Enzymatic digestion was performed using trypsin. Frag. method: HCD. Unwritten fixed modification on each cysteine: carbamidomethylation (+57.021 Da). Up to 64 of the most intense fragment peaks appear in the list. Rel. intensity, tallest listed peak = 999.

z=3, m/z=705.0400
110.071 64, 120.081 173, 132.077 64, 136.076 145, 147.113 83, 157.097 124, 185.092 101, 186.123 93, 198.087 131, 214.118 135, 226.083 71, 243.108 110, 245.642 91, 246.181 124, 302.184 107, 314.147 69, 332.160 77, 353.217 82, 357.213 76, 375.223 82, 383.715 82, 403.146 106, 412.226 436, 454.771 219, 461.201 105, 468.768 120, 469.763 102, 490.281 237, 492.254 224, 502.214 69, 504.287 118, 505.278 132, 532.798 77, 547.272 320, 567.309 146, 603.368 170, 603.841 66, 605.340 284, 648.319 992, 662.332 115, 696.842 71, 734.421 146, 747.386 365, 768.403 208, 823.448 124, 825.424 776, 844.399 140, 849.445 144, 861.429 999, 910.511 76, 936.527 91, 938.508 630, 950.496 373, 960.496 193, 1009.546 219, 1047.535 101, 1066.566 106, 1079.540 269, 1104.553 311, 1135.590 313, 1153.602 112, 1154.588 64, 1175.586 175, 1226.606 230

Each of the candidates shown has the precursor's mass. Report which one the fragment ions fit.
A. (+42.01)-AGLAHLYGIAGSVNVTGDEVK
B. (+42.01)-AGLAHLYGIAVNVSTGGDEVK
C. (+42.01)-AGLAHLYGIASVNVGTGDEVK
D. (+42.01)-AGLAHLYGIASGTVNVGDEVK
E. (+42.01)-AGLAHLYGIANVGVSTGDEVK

A fits best. Match counts for b and y ions: 20 for A, 14 for B, 15 for C, 16 for D and 15 for E.

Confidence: 90%
Assignments: 861.43 = y8; 648.32 = y6; 825.42 = b8; 938.51 = b9; 747.39 = y7; 547.27 = y5; 1135.59 = b12-H2O; 1104.55 = y11; 605.34 = b6; 492.25 = b5; 1009.55 = b10; 768.40 = b7; 960.50 = y9; 1175.59 = y12; 136.08 = immonium Y; 844.40 = y8-NH3; 214.12 = VN internal; 505.28 = b10++; 246.18 = y2; 1153.60 = b12; 403.15 = TGDE internal; 1066.57 = b11; 1047.54 = y10; 186.12 = VN-CO internal; 147.11 = y1; 375.22 = y3; 357.21 = y3-H2O; 910.51 = a9; 110.07 = immonium H
Probably mixed in: SPFETDMLTLTR (2+), giving 185.09 = b2; 332.16 = b3; 461.20 = b4; 734.42 = y6; 849.45 = y7; 950.50 = y8; 1079.54 = y9; 1226.61 = y10